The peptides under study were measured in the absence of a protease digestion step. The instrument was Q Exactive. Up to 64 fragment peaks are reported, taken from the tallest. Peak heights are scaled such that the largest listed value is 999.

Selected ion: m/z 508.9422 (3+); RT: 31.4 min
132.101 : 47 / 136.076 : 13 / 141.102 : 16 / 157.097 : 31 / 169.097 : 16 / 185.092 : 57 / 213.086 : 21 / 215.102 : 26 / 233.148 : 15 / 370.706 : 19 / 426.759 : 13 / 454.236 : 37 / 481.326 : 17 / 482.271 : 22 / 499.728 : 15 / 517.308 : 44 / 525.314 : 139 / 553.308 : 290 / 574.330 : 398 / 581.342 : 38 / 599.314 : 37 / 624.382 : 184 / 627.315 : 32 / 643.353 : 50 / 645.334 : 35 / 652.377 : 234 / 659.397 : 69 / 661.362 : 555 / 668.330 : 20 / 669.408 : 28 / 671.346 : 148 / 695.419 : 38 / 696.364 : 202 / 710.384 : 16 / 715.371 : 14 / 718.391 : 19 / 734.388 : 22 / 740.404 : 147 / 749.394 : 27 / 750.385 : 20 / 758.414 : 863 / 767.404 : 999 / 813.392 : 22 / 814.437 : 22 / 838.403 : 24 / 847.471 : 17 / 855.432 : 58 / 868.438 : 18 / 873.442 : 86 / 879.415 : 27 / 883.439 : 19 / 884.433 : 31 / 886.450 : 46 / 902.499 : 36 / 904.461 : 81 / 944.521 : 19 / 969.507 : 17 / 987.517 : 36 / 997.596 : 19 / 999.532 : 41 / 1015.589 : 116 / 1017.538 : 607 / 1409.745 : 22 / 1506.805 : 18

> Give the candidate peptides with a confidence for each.
APREVVDPSGGRATL
Reliability: 0.99
Other possibilities: none

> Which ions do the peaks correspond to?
{"y1": 132.10, "a2": 141.10, "internal PS-CO": 157.10, "b2": 169.10, "internal PS": 185.09, "internal DP": 213.09, "internal VD": 215.10, "y2": 233.15, "y8-H2O++": 370.71, "b4": 454.24, "internal PREV": 482.27, "y5": 517.31, "a5": 525.31, "b5": 553.31, "y6": 574.33, "internal PREVV": 581.34, "a6": 624.38, "y7-H2O": 643.35, "b6": 652.38, "y7": 661.36, "internal PREVVD": 696.36, "y14-H2O++": 718.39, "y8-H2O": 740.40, "b7-H2O": 749.39, "y8": 758.41, "b7": 767.40, "y9-H2O": 855.43, "y9": 873.44}

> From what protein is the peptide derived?
WAS protein family homolog 2 (WASH2P, Q6VEQ5), residues 351 to 365; it is shared, with other genes numbering 1.

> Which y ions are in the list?
y1, y2, y5, y6, y7, y8 and y9.

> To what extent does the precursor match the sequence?
Calculation gives m/z 508.9425, hence an error of -0.5 ppm.